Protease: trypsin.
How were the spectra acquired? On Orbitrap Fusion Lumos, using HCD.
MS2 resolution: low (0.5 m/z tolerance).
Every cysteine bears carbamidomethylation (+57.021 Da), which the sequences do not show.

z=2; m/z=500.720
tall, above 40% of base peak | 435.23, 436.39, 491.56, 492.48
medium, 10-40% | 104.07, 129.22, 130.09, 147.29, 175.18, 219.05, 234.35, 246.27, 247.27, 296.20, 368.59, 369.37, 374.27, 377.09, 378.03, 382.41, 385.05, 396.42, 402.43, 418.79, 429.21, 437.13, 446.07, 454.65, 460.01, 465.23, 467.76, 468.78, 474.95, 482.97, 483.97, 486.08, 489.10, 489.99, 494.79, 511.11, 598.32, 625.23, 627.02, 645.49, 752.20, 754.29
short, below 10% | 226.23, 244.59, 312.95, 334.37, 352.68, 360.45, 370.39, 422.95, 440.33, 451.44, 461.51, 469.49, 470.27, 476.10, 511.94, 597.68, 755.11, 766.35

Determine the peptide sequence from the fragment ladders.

The precursor's neutral mass is 999.425 Da, given m/z 500.720 and charge 2+.

y ladder from the C-terminus, baseline water + proton = 19.018:
y1 175.18: +156.16 = R
y2 246.27: +71.09 = A
y3 374.27: +128.00 = K/Q
y4 511.11: +136.84 = H
y5 625.23: +114.12 = N
y6 754.29: +129.06 = E
From the last y ion to the intact peptide (MH+): 246.14 = a gap that fits D + M, or F + V, or M(+15.99) + V (order open)

These singly charged ions give only part of the sequence: [gap 246.14]ENH(K/Q)AR.

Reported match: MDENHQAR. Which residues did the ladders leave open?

MD weighs 246.067, for the gap of 246.14.
Whole peptide: calculated 999.419 Da, measured 999.425.

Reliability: 0.99
Assignments: y1 +R at 175.18 | y2 +A at 246.27 | y3 +Q at 374.27 | y4 +H at 511.11 | y5 +N at 625.23 | y6 +E at 754.29 | y7++ +D at 435.23 | a2 at 219.05 | y6++ or b6++ at 378.03 | p-H2O++ at 491.56 | y6 M+1 at 755.11